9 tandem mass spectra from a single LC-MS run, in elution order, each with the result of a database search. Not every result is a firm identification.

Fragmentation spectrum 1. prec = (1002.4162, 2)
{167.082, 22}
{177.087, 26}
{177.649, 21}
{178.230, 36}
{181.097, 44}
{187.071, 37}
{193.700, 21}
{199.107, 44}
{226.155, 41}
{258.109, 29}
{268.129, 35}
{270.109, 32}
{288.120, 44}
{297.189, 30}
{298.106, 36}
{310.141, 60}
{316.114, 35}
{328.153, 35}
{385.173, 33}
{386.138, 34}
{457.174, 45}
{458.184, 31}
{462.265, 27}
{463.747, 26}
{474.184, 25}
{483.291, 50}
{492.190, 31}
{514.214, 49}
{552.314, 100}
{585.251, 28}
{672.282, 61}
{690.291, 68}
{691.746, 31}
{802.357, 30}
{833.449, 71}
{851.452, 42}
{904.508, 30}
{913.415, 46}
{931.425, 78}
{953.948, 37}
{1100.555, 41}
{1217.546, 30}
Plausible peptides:
1. KPASVS[Phospho]PTTPTS[Phospho]PTEGEAS (about even, 55%)
2. KPASVS[Phospho]PTT[Phospho]PTSPTEGEAS (less likely, 10%)
3. KPASVSPTT[Phospho]PTS[Phospho]PTEGEAS (less likely, 10%)
4. KPASVS[Phospho]PTTPT[Phospho]SPTEGEAS (less likely, 5%)
Fragment ions under the best match: 177.09 y2; 226.16 b2; 258.11 internal GEA; 288.12 y3-H2O; 297.19 b3; 316.11 internal EGE; 385.17 internal PTEG; 474.18 y5-H2O; 483.29 b5; 492.19 y5; 514.21 internal PTEGE; 552.31 b6-H3PO4; 585.25 internal PTEGEA; 672.28 y7-H2O; 690.29 y7; 851.45 b9-H3PO4; 931.43 b9-H2O

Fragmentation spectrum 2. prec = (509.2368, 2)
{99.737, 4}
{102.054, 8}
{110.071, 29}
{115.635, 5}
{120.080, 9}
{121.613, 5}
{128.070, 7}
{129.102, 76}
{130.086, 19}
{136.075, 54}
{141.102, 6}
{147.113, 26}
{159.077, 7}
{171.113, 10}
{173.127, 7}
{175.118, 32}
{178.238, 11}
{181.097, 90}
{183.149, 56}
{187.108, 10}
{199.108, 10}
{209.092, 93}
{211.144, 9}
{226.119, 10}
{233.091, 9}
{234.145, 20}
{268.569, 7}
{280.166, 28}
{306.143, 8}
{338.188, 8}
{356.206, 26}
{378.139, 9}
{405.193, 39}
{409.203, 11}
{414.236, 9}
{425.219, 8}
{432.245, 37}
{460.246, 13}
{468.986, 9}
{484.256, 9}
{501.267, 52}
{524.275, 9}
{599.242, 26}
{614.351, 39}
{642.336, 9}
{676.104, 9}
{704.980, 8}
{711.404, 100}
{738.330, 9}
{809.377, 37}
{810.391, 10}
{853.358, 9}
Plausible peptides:
1. [Gln->pyro-Glu]-QPPIS[Phospho]PTSK (almost certain, 99%)
Precursor mass error: +1.0 ppm | Intensity explained: 69% | Protein match: Ankyrin-2 (Ank2, Q8C8R3)
Fragment ions: 129.10 y1-H2O; 130.09 y1-NH3; 147.11 y1; 171.11 internal PT-CO; 181.10 a2; 183.15 internal PI-CO; 199.11 internal PT; 209.09 b2; 211.14 internal PI; 234.15 y2; 306.14 b3; 356.21 y7-H3PO4^2; 378.14 internal PIS[Phospho]; 405.19 y7^2; 414.24 y4-H2O; 432.25 y4; 460.25 parent-H3PO4^2; 501.27 y5-H3PO4; 599.24 y5; 614.35 y6-H3PO4; 711.40 y7-H3PO4; 809.38 y7

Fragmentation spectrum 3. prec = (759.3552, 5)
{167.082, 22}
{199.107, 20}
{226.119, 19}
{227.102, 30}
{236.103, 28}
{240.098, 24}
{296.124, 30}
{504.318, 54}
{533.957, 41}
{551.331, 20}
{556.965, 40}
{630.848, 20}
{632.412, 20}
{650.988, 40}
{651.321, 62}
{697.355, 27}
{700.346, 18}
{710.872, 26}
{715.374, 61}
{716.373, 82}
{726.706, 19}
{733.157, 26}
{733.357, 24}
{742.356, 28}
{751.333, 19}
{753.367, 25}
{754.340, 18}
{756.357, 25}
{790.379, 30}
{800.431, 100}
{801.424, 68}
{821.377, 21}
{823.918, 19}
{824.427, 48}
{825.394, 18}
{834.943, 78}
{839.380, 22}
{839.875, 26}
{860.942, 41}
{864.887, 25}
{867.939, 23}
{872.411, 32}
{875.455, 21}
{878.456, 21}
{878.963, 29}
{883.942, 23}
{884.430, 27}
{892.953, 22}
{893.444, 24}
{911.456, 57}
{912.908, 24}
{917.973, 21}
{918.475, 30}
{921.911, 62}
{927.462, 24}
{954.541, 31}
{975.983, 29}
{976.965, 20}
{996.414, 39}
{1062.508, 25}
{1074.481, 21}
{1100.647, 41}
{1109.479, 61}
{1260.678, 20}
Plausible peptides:
1. TPDGGHSSQEIKSETSSNPSS[Phospho]PEIC[Carbamidomethyl]PNKEKPFIK (highly likely, 90%)
Precursor mass error: +1.2 ppm | Intensity explained: 42% | Protein match: Rap1 GTPase-activating protein 2 (Rap1gap2, Q5SVL6)
Fragment ions: 199.11 b2; 296.12 b3-H2O; 504.32 y4; 533.96 y13^3; 630.85 y10^2; 632.41 y5; 650.99 y16^3; 651.32 y16^3 M+1; 800.43 y13^2; 821.38 b16^2; 834.94 y14-H3PO4^2; 864.89 b17^2; 878.46 y15-H3PO4^2; 878.96 y15-H3PO4^2 M+1; 883.94 y14^2; 912.91 b18-H2O^2; 921.91 b18^2; 927.46 y15^2; 975.98 y16^2; 996.41 b10; 1100.65 y9; 1109.48 b11; 1260.68 y10

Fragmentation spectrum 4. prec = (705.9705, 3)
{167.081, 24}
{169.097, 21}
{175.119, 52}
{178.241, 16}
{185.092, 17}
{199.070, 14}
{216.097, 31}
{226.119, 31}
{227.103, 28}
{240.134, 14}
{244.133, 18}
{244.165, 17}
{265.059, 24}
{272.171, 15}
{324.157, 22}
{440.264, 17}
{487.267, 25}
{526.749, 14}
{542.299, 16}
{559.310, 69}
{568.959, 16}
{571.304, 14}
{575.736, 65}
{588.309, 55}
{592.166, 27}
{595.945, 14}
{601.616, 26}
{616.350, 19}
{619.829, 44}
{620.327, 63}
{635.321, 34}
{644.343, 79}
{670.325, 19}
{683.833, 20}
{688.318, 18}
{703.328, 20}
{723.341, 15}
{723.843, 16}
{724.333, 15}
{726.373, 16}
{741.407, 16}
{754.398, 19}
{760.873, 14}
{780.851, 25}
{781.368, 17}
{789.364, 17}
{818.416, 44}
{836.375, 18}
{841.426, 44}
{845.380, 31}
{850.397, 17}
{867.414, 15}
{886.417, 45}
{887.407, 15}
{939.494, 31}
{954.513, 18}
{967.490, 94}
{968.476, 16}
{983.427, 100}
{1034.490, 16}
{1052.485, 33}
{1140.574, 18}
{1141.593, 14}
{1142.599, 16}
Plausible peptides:
1. TNS[Phospho]PSIS[Phospho]PSMLSNAEHKR (highly likely, 95%)
Precursor mass error: +1.9 ppm | Intensity explained: 17% | Protein match: Ataxin-2 (Atxn2, O70305)
Fragment ions: 175.12 y1; 199.07 b2-NH3; 216.10 b2; 440.26 y3; 635.32 y11^2; 726.37 y13-H3PO4^2; 754.40 y6; 818.42 y15-H3PO4^2; 841.43 y7; 867.41 y15^2; 954.51 y8

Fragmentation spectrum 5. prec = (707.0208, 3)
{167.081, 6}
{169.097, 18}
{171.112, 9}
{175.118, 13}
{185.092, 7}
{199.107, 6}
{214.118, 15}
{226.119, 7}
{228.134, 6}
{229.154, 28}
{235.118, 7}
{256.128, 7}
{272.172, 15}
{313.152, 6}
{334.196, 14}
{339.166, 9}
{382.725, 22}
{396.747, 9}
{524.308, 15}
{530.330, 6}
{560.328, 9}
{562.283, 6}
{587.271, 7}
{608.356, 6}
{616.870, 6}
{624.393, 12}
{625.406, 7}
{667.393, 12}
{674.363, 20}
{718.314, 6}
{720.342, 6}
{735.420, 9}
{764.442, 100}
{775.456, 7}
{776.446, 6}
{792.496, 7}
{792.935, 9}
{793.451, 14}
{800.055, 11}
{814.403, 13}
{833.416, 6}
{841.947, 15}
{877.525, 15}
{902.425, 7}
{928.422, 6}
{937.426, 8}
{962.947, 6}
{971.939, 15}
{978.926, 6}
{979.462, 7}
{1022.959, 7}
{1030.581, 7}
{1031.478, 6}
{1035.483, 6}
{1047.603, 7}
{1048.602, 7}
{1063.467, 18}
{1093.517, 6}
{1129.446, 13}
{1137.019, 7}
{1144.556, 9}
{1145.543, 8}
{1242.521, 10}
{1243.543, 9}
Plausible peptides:
1. KDS[Phospho]LGSDSSTAIIPHELIR (less likely, 35%)
2. KDSLGS[Phospho]DSSTAIIPHELIR (less likely, 20%)
3. KDSLGSDSS[Phospho]TAIIPHELIR (less likely, 15%)
4. KDSLGSDS[Phospho]STAIIPHELIR (less likely, 10%)
Fragment ions under the best match: 175.12 y1; 226.12 b2-H2O; 313.15 b3-H3PO4; 334.20 y5^2; 382.73 y6^2; 530.33 y4; 667.39 y5; 674.36 parent-H3PO4^3; 718.31 b14-NH3^2; 764.44 y6; 877.53 y7; 1031.48 b11-H3PO4; 1129.45 b11; 1144.56 b12-H3PO4; 1242.52 b12

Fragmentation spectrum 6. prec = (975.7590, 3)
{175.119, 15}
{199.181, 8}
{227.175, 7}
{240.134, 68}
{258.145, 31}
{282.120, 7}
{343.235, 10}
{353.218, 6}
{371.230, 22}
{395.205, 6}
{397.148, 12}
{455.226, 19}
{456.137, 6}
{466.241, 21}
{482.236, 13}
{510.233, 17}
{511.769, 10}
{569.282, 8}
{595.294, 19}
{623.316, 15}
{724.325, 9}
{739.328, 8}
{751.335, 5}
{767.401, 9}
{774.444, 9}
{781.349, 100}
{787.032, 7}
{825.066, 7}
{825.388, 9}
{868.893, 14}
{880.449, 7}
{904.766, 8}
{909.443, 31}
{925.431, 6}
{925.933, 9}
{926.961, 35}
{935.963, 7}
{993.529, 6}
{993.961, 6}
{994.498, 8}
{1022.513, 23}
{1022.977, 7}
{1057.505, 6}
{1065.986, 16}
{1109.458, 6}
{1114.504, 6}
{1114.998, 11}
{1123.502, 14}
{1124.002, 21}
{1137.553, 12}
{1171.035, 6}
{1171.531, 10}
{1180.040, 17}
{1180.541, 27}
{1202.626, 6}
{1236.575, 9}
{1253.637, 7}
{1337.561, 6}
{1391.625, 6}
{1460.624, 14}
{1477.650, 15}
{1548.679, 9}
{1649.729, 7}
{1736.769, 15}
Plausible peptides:
1. GSIILDSGHLSTAS[Phospho]S[Phospho]SDDLKGEEGSFR (less likely, 20%)
2. GSIILDSGHLS[Phospho]TAS[Phospho]SSDDLKGEEGSFR (less likely, 10%)
3. GSIILDSGHLS[Phospho]TASS[Phospho]SDDLKGEEGSFR (less likely, 10%)
4. GSIILDSGHLSTASS[Phospho]S[Phospho]DDLKGEEGSFR (less likely, 10%)
Fragment ions under the best match: 175.12 y1; 199.18 internal II-CO; 227.18 internal II; 240.13 b3-H2O; 258.15 b3; 282.12 internal SGH; 343.24 a4; 353.22 b4-H2O; 371.23 b4; 395.21 internal SGHL; 397.15 internal DSGH; 455.23 y8^2; 466.24 y4; 511.77 y9^2; 569.28 y10^2; 724.33 y6; 781.35 y7; 880.45 b9; 909.44 y8; 993.53 b10; 1022.51 y9; 1137.55 y10

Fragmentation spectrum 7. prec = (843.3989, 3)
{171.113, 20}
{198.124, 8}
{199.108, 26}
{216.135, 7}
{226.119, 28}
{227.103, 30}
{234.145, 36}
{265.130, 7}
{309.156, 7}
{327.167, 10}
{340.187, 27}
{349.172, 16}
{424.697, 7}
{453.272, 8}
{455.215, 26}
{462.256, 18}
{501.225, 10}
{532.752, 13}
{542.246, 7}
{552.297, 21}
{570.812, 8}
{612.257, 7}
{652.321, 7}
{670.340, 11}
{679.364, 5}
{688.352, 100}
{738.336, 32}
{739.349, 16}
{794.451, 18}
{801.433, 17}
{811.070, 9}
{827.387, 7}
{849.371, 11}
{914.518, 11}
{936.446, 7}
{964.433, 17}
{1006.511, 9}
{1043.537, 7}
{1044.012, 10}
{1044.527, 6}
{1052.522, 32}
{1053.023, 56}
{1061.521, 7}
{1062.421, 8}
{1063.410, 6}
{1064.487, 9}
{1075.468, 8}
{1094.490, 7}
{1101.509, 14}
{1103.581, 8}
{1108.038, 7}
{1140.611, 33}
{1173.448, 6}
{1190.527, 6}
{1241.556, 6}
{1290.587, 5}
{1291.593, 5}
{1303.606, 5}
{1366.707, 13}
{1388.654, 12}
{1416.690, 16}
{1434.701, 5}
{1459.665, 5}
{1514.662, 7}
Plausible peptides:
1. TPQPC[Carbamidomethyl]SRPAS[Phospho]PEPELLPELDSK (highly likely, 95%)
Precursor mass error: +3.3 ppm | Intensity explained: 67% | Protein match: Kinesin-like protein KIF1A (Kif1a, P33173)
Fragment ions: 171.11 a2; 198.12 internal PQ-CO; 199.11 b2; 216.14 y2-H2O; 226.12 internal PQ; 227.10 internal PE; 234.15 y2; 309.16 b3-H2O; 327.17 b3; 340.19 internal PEL; 349.17 y3; 453.27 internal PELL; 455.22 internal PELD; 462.26 y4; 501.23 internal PC[Carbamidomethyl]SR; 532.75 b10-H3PO4^2; 542.25 internal PELDS; 570.81 y10^2; 670.34 y6-H2O; 679.36 internal PEPELL; 688.35 y6; 801.43 y7; 827.39 b7; 914.52 y8; 1052.52 y19-H3PO4^2; 1053.02 y19-H3PO4^2 M+1; 1064.49 b10-H3PO4; 1101.51 y19^2; 1140.61 y10; 1290.59 b12-H3PO4; 1291.59 b12-H3PO4 M+1; 1366.71 y12

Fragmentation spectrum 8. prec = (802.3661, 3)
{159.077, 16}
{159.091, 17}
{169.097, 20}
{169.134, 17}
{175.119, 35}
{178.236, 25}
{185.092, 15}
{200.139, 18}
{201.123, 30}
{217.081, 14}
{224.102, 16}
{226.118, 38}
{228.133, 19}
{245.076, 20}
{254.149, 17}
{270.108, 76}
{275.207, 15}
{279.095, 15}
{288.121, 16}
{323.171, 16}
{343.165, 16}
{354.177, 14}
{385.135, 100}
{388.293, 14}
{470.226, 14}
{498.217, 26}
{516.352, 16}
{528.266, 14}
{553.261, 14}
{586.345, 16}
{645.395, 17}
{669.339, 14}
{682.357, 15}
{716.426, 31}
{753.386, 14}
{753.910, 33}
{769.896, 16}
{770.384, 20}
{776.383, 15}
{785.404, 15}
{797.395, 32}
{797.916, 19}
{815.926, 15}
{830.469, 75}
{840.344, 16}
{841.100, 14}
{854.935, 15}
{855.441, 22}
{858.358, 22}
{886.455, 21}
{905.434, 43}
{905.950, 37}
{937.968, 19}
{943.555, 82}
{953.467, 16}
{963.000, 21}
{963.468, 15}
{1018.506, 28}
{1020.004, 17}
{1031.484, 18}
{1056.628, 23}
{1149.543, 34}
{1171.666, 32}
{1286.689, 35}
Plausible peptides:
1. S[Phospho]AEDLTDGSYDDILNAEQLKK (highly likely, 95%)
Precursor mass error: +3.4 ppm | Intensity explained: 51% | Protein match: Armadillo repeat-containing protein 10 (Armc10, Q9D0L7)
Fragment ions: 200.14 internal LN-CO; 217.08 internal TD; 228.13 internal LN; 245.08 internal ED; 270.11 b3-H3PO4; 275.21 y2; 279.10 internal YD; 385.14 b4-H3PO4; 388.29 y3; 498.22 b5-H3PO4; 516.35 y4; 586.35 y10^2; 645.40 y5; 716.43 y6; 797.40 y14^2; 830.47 y7; 854.94 y15^2; 855.44 y15^2 M+1; 858.36 b9-H3PO4; 905.43 y16^2; 943.56 y8; 953.47 y17-NH3^2; 1056.63 y9; 1171.67 y10; 1286.69 y11

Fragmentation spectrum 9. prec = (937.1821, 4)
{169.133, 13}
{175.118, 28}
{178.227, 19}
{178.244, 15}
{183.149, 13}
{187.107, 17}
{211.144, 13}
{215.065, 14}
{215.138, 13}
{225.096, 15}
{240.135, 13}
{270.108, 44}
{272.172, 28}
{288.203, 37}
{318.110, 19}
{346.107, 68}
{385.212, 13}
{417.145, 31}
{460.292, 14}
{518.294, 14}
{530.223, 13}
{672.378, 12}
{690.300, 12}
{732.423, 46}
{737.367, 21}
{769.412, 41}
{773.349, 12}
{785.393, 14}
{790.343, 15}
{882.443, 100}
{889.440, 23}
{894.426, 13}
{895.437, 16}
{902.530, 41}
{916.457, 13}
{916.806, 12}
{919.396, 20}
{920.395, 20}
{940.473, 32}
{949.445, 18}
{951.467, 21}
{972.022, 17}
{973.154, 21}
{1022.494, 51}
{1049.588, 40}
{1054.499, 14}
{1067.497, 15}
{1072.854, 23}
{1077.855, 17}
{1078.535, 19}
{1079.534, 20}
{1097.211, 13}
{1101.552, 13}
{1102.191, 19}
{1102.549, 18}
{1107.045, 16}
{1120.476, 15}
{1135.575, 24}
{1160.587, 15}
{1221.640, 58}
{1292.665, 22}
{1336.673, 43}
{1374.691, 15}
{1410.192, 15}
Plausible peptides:
1. [Acetyl]-GDMANNS[Phospho]VAYSGVKNSLKEANHDGDFGITLTELR (about even, 55%)
2. [Acetyl]-GDMANNSVAYS[Phospho]GVKNSLKEANHDGDFGITLTELR (less likely, 15%)
3. [Acetyl]-GDMANNSVAYSGVKNS[Phospho]LKEANHDGDFGITLTELR (less likely, 10%)
4. [Acetyl]-GDMANNSVAY[Phospho]SGVKNSLKEANHDGDFGITLTELR (less likely, 10%)
Protein match: Plasma membrane calcium-transporting ATPase 1 (Atp2b1, G5E829)
Fragment ions under the best match: 175.12 y1; 215.07 b2; 288.20 y2; 318.11 a3; 346.11 b3; 417.15 b4; 518.29 y4; 732.42 y6; 737.37 y13^2; 785.39 y14-H2O^2; 894.43 y16^2; 902.53 y8; 1049.59 y9; 1107.05 y20-NH3^2; 1221.64 y11; 1292.67 y24-NH3^2; 1336.67 y12

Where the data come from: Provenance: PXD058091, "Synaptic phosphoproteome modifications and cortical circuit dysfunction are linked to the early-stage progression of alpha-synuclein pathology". The sample was sourced from Mus musculus. Recorded for this sample: strain: C57; material: sensorimotor cortex homogenate; treatment: alpha-synuclein preformed fibrils; time: 3 months post-injection; extract: phosphopeptide enrichment (PolyMAC). Proteins were digested with trypsin. Acquisition: HCD on Orbitrap Fusion Lumos.